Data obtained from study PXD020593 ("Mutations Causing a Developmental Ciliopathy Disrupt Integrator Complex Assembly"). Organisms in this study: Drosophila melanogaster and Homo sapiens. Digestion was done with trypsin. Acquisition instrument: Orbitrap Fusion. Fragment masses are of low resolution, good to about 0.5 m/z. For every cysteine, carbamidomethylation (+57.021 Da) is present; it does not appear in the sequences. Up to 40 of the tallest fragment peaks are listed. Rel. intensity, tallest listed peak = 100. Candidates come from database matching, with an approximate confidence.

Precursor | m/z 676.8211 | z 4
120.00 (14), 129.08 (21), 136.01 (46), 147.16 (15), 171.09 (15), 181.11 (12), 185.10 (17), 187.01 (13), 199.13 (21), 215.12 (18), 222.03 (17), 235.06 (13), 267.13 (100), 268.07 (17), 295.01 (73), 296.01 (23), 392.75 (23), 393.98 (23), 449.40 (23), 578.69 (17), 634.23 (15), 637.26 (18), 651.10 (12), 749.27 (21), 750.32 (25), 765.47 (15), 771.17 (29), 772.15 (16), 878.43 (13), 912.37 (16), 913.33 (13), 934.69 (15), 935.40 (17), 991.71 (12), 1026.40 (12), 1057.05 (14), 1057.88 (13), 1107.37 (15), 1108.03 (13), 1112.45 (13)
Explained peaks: y1 +K = 147.16; y5 = 634.23; y6 +N(deam) = 749.27; y7 +Y = 912.37; y8 +N = 1026.40; y11 2+ +TSS = 651.10; y16 2+ = 935.40; y17 2+ +I = 991.71; y18 2+ +M = 1057.05; y19 2+ +T = 1107.37; y20 3+ +P = 771.17; b2 +MY = 295.01; y1-H2O = 129.08; a2 = 267.13; immonium F = 120.00; immonium Y = 136.01
Rank 1: MYVPTMIFGHLLTSSNYN(deam)DDEKK
Confidence: 95%
Other candidates: -
Modifications: deamidation on N18
Elemental formula: C120H182N28O39S2
Calculated mass: 2703.2560 Da
Matched intensity: 51%
Cleavages seen: 12 of 22
Protein match: DNA topoisomerase 2 (Top2, P15348)
Residues: 116-138
Species: Drosophila melanogaster
Observed mass: 2703.255 Da
Order taken from the database: M1-Y2, F8-L12, T13-S15, D19-K22